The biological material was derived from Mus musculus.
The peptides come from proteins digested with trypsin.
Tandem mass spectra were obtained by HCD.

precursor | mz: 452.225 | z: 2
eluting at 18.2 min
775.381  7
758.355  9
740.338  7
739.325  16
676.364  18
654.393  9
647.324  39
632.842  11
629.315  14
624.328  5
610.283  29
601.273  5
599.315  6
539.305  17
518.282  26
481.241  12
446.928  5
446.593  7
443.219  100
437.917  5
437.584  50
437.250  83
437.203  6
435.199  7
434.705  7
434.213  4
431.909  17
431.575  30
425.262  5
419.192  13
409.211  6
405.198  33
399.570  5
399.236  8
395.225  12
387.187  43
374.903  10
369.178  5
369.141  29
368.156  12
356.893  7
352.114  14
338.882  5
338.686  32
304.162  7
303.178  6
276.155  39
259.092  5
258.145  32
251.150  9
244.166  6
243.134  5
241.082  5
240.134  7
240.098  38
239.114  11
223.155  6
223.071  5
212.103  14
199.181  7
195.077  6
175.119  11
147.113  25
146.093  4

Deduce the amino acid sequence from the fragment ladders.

Precursor m/z 452.225, charge 2+, neutral mass 902.435 Da.

y ions, from the C-terminus, starting at water plus a proton (19.018):
y1 147.113: +128.095 = K
y2 276.155: +129.042 = E
y3 405.198: +129.043 = E
y4 518.282: +113.084 = L/I
y5 647.324: +129.042 = E
y6 775.381: +128.057 = Q
Difference between MH+ and the last y ion: 128.06 = Q

The assignment is QQEIEEK, and calculation gives its mass as 902.435 Da. Note that the steps do not separate L from I.

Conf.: confident
Identified fragments: 147.113 y1, 239.114 b2-H2O, 240.098 b2-NH3, 241.082 int EE-H2O, 243.134 int EI, 258.145 y2-H2O, 259.092 int EE, 276.155 y2, 368.156 b3-H2O, 369.141 b3-NH3, 387.187 y3-H2O, 405.198 y3, 443.219 p-H2O++, 481.241 b4-H2O, 518.282 y4, 610.283 b5-H2O, 629.315 y5-H2O, 647.324 y5, 739.325 b6-H2O, 758.355 y6-NH3, 775.381 y6